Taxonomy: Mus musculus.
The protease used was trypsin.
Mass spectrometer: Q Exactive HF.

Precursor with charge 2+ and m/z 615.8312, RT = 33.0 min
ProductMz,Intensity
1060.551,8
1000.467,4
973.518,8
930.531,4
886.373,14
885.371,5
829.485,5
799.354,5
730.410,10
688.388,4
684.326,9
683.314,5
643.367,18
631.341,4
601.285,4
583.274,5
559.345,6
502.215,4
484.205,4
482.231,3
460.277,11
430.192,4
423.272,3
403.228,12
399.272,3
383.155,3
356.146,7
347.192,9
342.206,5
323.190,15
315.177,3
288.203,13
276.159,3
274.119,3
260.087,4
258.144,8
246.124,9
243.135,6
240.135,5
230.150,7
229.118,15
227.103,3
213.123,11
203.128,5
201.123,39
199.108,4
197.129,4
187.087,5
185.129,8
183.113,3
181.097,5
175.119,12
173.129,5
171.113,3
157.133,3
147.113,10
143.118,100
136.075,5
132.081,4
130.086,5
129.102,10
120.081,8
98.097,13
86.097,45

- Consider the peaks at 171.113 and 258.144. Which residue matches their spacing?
  The observed gap, 87.031, agrees with the residue mass of serine (S), 87.032.

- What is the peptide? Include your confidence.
  [+57.0215]-ISGDLEVLAEK [probable, 90%]

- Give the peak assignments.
  86.10 imm(L/I), 129.10 y1-H2O, 130.09 y1-NH3, 143.12 a1, 147.11 y1, 157.13 internal-LA-CO, 171.11 b1, 185.13 internal-LA, 201.12 internal-DL-CO, 229.12 internal-DL, 230.15 a2, 240.14 b2-H2O, 243.14 internal-LE, 258.14 b2, 260.09 internal-SGD, 276.16 y2, 347.19 y3, 430.19 b4, 460.28 y4, 559.35 y5, 688.39 y6, 973.52 y9, 1060.55 y10

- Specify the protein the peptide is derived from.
  Acidic leucine-rich nuclear phosphoprotein 32 family member A (Anp32a, O35381), residues 76 to 86; it is shared, with other genes numbering 1.